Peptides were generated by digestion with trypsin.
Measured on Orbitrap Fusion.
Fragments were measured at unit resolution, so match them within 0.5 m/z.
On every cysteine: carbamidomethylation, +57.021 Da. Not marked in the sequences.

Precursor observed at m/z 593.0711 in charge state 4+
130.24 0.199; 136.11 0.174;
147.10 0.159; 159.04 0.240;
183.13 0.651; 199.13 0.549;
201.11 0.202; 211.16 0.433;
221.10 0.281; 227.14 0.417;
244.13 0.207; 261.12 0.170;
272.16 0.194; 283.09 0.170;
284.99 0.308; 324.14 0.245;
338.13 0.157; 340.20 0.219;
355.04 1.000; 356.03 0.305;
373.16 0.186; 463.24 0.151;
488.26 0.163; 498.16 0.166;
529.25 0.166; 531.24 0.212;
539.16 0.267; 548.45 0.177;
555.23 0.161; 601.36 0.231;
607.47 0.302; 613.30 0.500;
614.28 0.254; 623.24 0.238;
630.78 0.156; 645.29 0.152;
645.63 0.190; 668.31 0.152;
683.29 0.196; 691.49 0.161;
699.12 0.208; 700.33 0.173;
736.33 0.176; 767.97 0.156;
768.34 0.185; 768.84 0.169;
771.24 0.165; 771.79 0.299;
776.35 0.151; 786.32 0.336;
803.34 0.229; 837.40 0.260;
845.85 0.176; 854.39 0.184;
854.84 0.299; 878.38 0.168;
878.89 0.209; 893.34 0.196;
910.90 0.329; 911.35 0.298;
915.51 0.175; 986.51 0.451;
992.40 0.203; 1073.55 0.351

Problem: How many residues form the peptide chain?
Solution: 21 residues.

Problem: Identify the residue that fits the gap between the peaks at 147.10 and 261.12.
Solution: Spacing 114.02 -> asparagine (N), residue mass 114.04.

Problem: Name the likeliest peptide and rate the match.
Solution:
1) LPIILLTAHAM[Oxidation]SGDRENFLNK (confidence 99%)

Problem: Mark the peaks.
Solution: 147.10 y(1) | 183.13 a(2) | 211.16 b(2) | 244.13 y(2)-NH3 | 261.12 y(2) | 324.14 b(3) | 607.47 y(16)+++ | 645.29 y(17)+++ or b(6)-H2O | 668.31 b(13)++ | 768.34 y(13)++ | 803.34 y(14)++ or b(15)++ | 854.39 y(15)++ | 910.90 y(16)++